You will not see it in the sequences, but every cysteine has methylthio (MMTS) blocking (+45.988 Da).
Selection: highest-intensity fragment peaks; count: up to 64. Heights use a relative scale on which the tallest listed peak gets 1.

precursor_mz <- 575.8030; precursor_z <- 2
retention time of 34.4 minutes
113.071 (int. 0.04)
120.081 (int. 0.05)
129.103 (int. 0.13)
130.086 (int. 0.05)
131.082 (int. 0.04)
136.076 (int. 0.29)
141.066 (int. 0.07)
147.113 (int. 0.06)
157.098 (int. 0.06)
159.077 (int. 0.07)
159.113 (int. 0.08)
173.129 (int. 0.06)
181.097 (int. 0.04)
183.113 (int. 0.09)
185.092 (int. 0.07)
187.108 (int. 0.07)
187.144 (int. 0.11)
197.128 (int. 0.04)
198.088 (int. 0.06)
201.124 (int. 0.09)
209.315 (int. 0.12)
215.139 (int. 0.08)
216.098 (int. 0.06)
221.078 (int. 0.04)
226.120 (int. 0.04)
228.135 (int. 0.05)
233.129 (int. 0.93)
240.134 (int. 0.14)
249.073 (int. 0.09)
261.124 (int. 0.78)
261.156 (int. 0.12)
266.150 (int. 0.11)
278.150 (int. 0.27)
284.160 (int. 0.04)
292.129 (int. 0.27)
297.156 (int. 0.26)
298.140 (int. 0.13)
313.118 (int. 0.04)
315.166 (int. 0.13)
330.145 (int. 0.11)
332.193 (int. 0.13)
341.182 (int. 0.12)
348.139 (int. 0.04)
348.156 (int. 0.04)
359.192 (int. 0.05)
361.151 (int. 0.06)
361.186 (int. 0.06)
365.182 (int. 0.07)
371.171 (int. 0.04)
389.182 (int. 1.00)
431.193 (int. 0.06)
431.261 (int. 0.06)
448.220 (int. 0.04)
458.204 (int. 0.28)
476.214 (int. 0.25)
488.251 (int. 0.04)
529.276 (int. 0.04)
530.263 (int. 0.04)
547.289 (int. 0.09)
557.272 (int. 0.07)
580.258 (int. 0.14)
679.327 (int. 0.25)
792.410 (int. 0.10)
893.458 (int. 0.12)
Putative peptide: GTVTIVCVANK (99%)
Mods: only the fixed ones; Molecular formula: C48H87N13O15S2; Theoretical neutral mass: 1149.5886 Da; Error: +2.5 ppm; Matched intensity: 23%; Backbone bonds with an ion: 10 of 10; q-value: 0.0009; Neutral mass: 1149.591 Da; Termini: one end was not made by the enzyme; Residues the ladder does not order: none
Peak identities: 129.10 y1-18; 130.09 y1-17; 131.08 a2; 141.07 b2-18; 147.11 y1; 159.08 b2; 240.13 b3-18; 261.16 y2; 315.17 y3-17; 332.19 y3; 341.18 b4-18; 348.14 internal-VCV; 359.19 b4; 431.26 y4; 488.25 y9-17^2; 547.29 y10^2; 580.26 y5; 679.33 y6; 792.41 y7; 893.46 y8

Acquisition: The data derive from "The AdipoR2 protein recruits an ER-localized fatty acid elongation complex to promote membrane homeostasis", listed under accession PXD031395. The study's record names Caenorhabditis elegans and Homo sapiens. Sample details: strain: HEK293; material: cells; genotype: HA::AdipoR2 stable expression; extract: anti-HA immunoprecipitate; method: Q Exactive HF, HCD. The digestion used trypsin. The experiment used HCD for fragmentation.